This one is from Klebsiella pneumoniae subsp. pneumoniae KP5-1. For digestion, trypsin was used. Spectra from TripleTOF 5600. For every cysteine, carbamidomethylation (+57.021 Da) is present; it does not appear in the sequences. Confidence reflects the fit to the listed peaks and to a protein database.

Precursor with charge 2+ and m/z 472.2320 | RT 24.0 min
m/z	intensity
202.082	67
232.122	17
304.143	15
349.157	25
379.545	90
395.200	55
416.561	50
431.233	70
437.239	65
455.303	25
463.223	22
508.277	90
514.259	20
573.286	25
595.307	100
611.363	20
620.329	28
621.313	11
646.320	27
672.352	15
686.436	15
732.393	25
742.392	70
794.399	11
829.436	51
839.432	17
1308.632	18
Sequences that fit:
* SNFSLYGR: 0.99
PTMs: none; Matched intensity: 43%; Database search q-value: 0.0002; Order taken from the database: S1-N2, Y6-R8
Annotation: 395.20 [y3], 508.28 [y4], 595.31 [y5], 742.39 [y6], 202.08 [b2], 349.16 [b3], 839.43 [y7-NH3], 463.22 [prec-H2O++]